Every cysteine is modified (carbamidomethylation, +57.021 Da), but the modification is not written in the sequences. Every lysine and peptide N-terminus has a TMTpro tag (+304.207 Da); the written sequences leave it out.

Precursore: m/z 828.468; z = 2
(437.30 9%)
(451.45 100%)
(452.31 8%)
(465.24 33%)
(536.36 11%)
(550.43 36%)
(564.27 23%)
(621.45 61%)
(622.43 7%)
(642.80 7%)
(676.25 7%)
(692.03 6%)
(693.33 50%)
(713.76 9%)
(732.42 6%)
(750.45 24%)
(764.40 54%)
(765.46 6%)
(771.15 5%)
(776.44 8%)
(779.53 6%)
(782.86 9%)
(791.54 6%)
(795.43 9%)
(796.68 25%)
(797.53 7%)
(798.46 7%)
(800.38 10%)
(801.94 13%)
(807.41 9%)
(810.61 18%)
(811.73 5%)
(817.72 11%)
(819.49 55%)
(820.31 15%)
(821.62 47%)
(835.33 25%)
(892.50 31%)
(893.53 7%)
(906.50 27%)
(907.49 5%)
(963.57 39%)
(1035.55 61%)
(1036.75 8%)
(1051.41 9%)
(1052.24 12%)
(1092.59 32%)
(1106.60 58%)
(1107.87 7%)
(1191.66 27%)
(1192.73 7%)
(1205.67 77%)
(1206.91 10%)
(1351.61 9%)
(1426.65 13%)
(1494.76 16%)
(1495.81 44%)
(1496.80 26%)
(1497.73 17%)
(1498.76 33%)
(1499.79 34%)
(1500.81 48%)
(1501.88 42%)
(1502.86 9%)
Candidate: CVEAAAEAVK
Confidence in the match: very high, 99%
Mods: only the fixed ones; Cleavages seen: 9 of 9; Protein's organism: Homo sapiens; Observed mass: 1654.921 Da; Peptide ends: one end was not made by the enzyme; Residues the ladder does not order: none
Marked peaks:
(437.30 9%) "a(1)+"
(451.45 100%) "y(1)+"
(452.31 8%) "y(1)+ M+1"
(465.24 33%) "b(1)+"
(536.36 11%) "a(2)+"
(550.43 36%) "y(2)+"
(564.27 23%) "b(2)+"
(621.45 61%) "y(3)+"
(622.43 7%) "y(3)+ M+1"
(642.80 7%) "unknown"
(676.25 7%) "unknown"
(692.03 6%) "unknown"
(693.33 50%) "b(3)+"
(713.76 9%) "unknown"
(732.42 6%) "y(4)-H2O+"
(750.45 24%) "y(4)+"
(764.40 54%) "b(4)+"
(765.46 6%) "b(4)+ M+1"
(771.15 5%) "unknown"
(776.44 8%) "unknown"
(779.53 6%) "unknown"
(782.86 9%) "unknown"
(791.54 6%) "unknown"
(795.43 9%) "unknown"
(796.68 25%) "unknown"
(797.53 7%) "unknown"
(798.46 7%) "unknown"
(800.38 10%) "unknown"
(801.94 13%) "unknown"
(807.41 9%) "a(5)+"
(810.61 18%) "unknown"
(811.73 5%) "unknown"
(817.72 11%) "unknown"
(819.49 55%) "parent-H2O++"
(820.31 15%) "unknown"
(821.62 47%) "y(5)+"
(835.33 25%) "b(5)+"
(892.50 31%) "y(6)+"
(893.53 7%) "y(6)+ M+1"
(906.50 27%) "b(6)+"
(907.49 5%) "b(6)+ M+1"
(963.57 39%) "y(7)+"
(1035.55 61%) "b(7)+"
(1036.75 8%) "unknown"
(1051.41 9%) "unknown"
(1052.24 12%) "unknown"
(1092.59 32%) "y(8)+"
(1106.60 58%) "b(8)+"
(1107.87 7%) "unknown"
(1191.66 27%) "y(9)+"
(1192.73 7%) "y(9)+ M+1"
(1205.67 77%) "b(9)+"
(1206.91 10%) "unknown"
(1351.61 9%) "unknown"
(1426.65 13%) "unknown"
(1494.76 16%) "unknown"
(1495.81 44%) "unknown"
(1496.80 26%) "unknown"
(1497.73 17%) "unknown"
(1498.76 33%) "unknown"
(1499.79 34%) "unknown"
(1500.81 48%) "unknown"
(1501.88 42%) "unknown"
(1502.86 9%) "unknown"

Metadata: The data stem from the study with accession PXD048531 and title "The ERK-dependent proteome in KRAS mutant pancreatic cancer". Source organism: Homo sapiens. Sample details: material: cultured cells; health: pancreatic ductal adenocarcinoma (KRAS mutant); extract: total peptides (global proteome); multiplexed conditions: SCH772984 1 uM vs vehicle (DMSO), 1 h and 24 h; fraction: 16. Digest: trypsin. Mass spectrometer: Orbitrap Fusion Lumos. Fragmentation method: CID. Expect fragment mass errors of up to 0.5 m/z.